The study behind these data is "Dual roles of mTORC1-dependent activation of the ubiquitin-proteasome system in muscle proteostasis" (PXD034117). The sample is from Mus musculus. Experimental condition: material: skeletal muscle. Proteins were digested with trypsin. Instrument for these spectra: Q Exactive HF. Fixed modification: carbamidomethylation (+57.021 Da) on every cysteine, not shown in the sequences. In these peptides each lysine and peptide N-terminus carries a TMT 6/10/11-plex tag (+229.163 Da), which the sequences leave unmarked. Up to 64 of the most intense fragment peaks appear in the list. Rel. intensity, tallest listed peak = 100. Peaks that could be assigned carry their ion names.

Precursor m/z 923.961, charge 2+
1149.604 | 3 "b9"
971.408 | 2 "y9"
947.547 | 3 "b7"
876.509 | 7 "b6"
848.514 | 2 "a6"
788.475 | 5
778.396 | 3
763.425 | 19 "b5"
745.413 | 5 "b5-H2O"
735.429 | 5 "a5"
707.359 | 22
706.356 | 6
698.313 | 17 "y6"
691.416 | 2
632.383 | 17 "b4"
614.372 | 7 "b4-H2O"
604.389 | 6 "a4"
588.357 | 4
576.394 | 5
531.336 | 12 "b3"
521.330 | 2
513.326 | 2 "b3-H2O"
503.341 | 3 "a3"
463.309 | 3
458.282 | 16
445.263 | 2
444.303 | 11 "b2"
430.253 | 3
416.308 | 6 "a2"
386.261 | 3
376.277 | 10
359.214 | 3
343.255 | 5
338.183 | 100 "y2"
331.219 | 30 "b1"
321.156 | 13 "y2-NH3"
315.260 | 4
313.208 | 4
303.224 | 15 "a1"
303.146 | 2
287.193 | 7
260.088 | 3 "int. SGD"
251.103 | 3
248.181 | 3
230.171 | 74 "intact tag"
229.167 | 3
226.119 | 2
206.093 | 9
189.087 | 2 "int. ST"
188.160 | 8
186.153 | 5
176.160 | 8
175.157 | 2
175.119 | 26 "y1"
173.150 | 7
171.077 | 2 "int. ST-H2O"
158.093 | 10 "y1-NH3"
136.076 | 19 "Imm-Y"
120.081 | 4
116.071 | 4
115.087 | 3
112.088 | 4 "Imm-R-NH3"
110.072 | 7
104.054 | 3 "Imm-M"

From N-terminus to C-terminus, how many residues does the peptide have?
A total of 15 residues.

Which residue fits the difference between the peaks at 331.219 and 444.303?
The two peaks differ by 113.084; this matches leucine or isoleucine (L/I), residue mass 113.084.

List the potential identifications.
TLSTMIASDTSGDYR
How sure: almost certain, 99%

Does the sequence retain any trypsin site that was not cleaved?
Count: 0.